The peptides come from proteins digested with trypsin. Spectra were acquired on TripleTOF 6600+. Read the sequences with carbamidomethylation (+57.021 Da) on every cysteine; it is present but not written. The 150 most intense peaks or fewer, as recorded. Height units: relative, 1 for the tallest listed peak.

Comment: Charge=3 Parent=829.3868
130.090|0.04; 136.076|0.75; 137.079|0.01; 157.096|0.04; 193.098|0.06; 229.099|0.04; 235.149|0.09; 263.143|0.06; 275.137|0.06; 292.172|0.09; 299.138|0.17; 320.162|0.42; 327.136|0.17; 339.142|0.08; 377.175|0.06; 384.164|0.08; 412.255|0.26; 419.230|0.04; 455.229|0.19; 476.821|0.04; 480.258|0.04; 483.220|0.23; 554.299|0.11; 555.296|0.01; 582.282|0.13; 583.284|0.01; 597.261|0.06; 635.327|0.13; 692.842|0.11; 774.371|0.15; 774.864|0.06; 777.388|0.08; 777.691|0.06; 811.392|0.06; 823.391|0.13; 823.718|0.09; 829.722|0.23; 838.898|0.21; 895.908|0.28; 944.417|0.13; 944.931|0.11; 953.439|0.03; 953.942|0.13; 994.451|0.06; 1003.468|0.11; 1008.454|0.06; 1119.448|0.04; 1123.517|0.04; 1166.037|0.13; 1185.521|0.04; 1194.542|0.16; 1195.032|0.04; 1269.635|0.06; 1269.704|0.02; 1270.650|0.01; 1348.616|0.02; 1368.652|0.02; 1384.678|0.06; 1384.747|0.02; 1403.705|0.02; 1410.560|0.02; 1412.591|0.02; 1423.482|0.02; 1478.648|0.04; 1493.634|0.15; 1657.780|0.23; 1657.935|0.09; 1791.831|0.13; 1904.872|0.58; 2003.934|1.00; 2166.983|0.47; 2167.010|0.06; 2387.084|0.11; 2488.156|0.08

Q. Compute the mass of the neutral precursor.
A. Using (m/z − 1.00728) × 3, the mass is 2485.139 Da.

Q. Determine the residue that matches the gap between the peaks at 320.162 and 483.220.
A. Gap 163.058: tyrosine (Y), residue mass 163.063.

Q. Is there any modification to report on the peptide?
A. No reportable modification.

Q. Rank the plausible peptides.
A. VGYYVNNEYDSEELRENPPAK
Probability: 99%

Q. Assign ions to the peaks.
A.
- immonium Y, 136.076
- immonium Y M+1, 137.079
- b2+, 157.096
- internal YY-CO, 299.138
- b3+, 320.162
- internal YY, 327.136
- y4+, 412.255
- a4+, 455.229
- b4+, 483.220
- a5+, 554.299
- b5+, 582.282
- b5+ M+1, 583.284
- y11++, 635.327
- y12++, 692.842
- y13++, 774.371
- p-H2O+++, 823.391
- y14++, 838.898
- y15++, 895.908
- y16-NH3++, 944.417
- y20-NH3++, 1185.521
- y11+, 1269.635
- y12+, 1384.678
- y16+, 1904.872
- y17+, 2003.934
- y18+, 2166.983
- y20+, 2387.084

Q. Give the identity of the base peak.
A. At m/z 2003.934 the ion is y17+, which denotes the last 17 residues (VNNEYDSEELRENPPAK), charge 1+.

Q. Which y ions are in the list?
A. y4, y11, y12, y13, y14, y15, y16, y17, y18 and y20.

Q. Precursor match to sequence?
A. That is an error of -0.5 ppm, since the calculated m/z is 829.3872.